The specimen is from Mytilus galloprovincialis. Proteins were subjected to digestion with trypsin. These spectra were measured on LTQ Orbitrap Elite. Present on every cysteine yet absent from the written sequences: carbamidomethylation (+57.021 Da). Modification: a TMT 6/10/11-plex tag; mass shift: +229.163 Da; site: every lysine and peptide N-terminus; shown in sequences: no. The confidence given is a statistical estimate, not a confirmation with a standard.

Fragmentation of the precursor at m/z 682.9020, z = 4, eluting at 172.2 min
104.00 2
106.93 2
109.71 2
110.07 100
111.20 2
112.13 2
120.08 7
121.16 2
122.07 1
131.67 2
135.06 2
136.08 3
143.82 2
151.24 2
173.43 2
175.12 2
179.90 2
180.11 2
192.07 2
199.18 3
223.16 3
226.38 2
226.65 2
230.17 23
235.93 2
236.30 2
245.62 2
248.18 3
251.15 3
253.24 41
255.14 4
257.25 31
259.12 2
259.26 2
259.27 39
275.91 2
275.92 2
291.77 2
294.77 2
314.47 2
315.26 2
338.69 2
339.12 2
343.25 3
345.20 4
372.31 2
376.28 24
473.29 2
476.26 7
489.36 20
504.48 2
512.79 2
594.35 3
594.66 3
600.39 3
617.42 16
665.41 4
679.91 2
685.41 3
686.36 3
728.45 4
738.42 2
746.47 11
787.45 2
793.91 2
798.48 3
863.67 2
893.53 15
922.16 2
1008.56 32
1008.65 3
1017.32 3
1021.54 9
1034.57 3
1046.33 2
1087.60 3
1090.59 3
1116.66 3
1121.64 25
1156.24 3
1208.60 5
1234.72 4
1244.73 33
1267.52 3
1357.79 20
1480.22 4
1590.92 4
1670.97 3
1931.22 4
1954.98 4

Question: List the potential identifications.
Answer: SKEELAAGLHLIDFEQLK
Probability: 99%
Competing matches: none found

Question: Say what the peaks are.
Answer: 110.07 -> immonium H, 120.08 -> immonium F, 223.16 -> int(LH-CO), 230.17 -> cleaved tag, 251.15 -> int(LH), 376.28 -> y1+, 489.36 -> y2+, 594.35 -> b7++, 600.39 -> y3-NH3+, 617.42 -> y3+, 728.45 -> y4-H2O+, 746.47 -> y4+, 893.53 -> y5+, 1008.56 -> y6+, 1116.66 -> b6+, 1121.64 -> y7+, 1234.72 -> y8+, 1244.73 -> b8+, 1357.79 -> b9+, 1590.92 -> b11-NH3+

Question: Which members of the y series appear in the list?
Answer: y1, y2, y3, y4, y5, y6, y7 and y8.

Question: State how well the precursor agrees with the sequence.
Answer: By calculation the m/z is 682.9018, which means an error of +0.3 ppm.

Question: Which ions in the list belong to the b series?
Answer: b6, b7, b8 and b9.

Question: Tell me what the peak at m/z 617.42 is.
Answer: The peak at m/z 617.42 is y3+: the last 3 residues (QLK), charge 1+.